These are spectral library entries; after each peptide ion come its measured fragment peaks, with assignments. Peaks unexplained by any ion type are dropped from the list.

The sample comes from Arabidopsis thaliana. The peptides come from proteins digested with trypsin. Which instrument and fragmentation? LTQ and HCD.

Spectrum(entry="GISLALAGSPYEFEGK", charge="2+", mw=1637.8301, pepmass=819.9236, moz=[136.0755,1013.4543,1084.4924,869.4015,120.0807,240.1337,173.1279,258.1450,201.1228,424.2554,143.1175,1197.5752,480.2449,129.1020,272.1592,171.1128,442.2642,329.1816,353.2176,204.1339,1268.6100,414.2708,147.1125,157.1330,185.1275,609.2851,956.4294], RelativeIntensity=[1.00,0.87,0.71,0.61,0.58,0.55,0.48,0.47,0.47,0.43,0.43,0.42,0.42,0.38,0.35,0.35,0.34,0.33,0.31,0.29,0.27,0.26,0.25,0.25,0.25,0.23,0.22], ion=["immonium Y","y9","y10","y7","immonium F","b3-H2O","internal-IS-CO","b3","internal-IS","b5-H2O","a2","y11","y4","y1-H2O","internal-SLA","b2","b5","internal-LAGS","b4-H2O","y2","y12","a5","y1","internal-LA-CO","internal-LA","y5","y8"])
Estimated probability: 99%

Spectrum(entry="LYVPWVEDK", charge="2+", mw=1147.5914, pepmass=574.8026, moz=[249.1589,277.1537,136.0754,773.3806,159.0913,129.1020,147.1124,490.2498,284.1384,387.1947,872.4494,130.0861,383.2065,197.1276,391.1826,627.2723,262.1399,676.3284,102.0548], RelativeIntensity=[1.00,0.95,0.70,0.63,0.28,0.23,0.19,0.19,0.18,0.18,0.16,0.11,0.11,0.10,0.09,0.09,0.08,0.08,0.07], ion=["a2","b2","immonium Y","y6","immonium W","y1-H2O","y1","y4","internal-PW","y6^2","y7","y1-NH3","internal-VPW","internal-VP","y3","internal-PWVED","y2","y5","immonium E"])
Estimated probability: 99%

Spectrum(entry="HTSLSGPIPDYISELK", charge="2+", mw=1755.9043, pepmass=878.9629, moz=[239.1134,110.0714,869.9528,964.4965,793.4180,136.0755,260.1965,1518.8092,129.1022,476.2709,147.1126,1318.6890,1174.6403,752.4182,1231.6553,421.2195,211.1182,508.2513,526.2625,439.2304,775.4115,326.1449,376.1527,583.2892,765.4258,1005.5043,130.0862,1060.5654,565.2753,411.2332,1168.5742,1214.6294], RelativeIntensity=[1.00,0.79,0.50,0.49,0.38,0.37,0.27,0.25,0.24,0.24,0.24,0.23,0.20,0.18,0.17,0.14,0.13,0.13,0.12,0.12,0.11,0.11,0.10,0.10,0.10,0.09,0.09,0.08,0.08,0.08,0.07,0.07], ion=["b2","immonium H","prec-H2O^2","y8","b8","immonium Y","y2","y14","y1-H2O","y4","y1","y12","y10","y6","y11","b4-H2O","a2","b5-H2O","b5","b4","b8-H2O","b3","internal-PDY","b6","a8","b10","y1-NH3","y9-NH3","b6-H2O","a4","b11","y11-NH3"])
Estimated probability: 99%

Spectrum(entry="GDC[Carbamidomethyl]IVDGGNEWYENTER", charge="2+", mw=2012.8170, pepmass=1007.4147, moz=[333.0851,1469.5906,1354.5643,446.1693,133.0426,811.3553,1568.6604,519.2517,997.4356,648.2930,175.1187,418.1738,1297.5425,405.2081,545.2370,136.0755], RelativeIntensity=[1.00,0.38,0.30,0.24,0.24,0.23,0.23,0.19,0.18,0.17,0.14,0.12,0.09,0.09,0.09,0.08], ion=["b3","y12","y11","b4","immonium C(cam)","y6","y13","y4","y7","y5","y1","a4","y10","y3","b5","immonium Y"])
Estimated probability: 99%